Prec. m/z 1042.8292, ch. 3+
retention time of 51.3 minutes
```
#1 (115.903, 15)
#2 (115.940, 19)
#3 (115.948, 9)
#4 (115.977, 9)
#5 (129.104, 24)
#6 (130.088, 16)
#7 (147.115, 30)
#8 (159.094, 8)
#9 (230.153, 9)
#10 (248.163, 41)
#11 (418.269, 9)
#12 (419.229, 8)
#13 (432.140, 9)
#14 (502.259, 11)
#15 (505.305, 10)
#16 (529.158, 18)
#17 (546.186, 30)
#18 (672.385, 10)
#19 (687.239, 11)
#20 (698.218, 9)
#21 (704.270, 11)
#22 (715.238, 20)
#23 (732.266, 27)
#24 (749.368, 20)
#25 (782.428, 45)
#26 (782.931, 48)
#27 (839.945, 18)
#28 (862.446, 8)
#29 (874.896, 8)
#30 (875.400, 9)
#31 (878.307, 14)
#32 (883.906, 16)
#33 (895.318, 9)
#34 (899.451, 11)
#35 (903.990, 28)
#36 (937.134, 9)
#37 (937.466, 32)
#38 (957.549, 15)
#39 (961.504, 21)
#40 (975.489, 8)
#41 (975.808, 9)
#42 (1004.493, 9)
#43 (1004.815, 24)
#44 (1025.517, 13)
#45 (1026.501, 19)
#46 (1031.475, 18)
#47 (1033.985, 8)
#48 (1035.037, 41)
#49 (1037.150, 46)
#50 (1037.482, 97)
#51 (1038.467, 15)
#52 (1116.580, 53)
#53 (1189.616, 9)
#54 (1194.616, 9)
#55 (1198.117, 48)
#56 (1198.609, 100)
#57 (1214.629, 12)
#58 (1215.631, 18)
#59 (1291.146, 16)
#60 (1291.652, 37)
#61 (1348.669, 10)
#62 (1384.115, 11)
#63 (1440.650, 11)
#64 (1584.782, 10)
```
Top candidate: DSDNNWYYFDKDGYMVRPVQGASGLTK (0.99)
PTMs: none | Precursor mass error: +15.0 ppm | Matched intensity: 69% | Source protein: dextransucrase (KIJ07_01180, A0ABS7V231) | Residues: 1157-1183 | Taxon: Leuconostoc gelidum | Precursor neutral mass: 3125.466 Da | Order taken from the database: D1-D3, G13-Y14, M15-R17, P18-A22, G24-L25
Peak identities:
129.104 y_1-18
130.088 y_1-17
147.115 y_1
159.094 immonium W
230.153 y_2-18
248.163 y_2
418.269 y_4
432.140 b_4
505.305 y_5
529.158 b_5-17
546.186 b_5
672.385 y_13(2+)
704.270 a_6
715.238 b_6-17
732.266 b_6
782.428 y_15(2+)
782.931 y_15(2+)+i
839.945 y_16(2+)
878.307 b_7-17
903.990 y_17(2+)
937.134 y_24(3+)
957.549 y_10
961.504 y_18(2+)
1035.037 y_19(2+)
1037.150 p-17(3+)
1037.482 p-17(3+)+i
1116.580 y_20(2+)
1198.117 y_21(2+)
1198.609 y_21(2+)+i
1291.146 y_22(2+)
1291.652 y_22(2+)+i

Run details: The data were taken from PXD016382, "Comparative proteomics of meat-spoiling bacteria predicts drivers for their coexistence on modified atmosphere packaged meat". The sample: material: bacterial cells; medium: meat simulation medium; time: exponential growth phase. The digesting enzyme was trypsin. Instrument and fragmentation method: Q Exactive HF-X, HCD.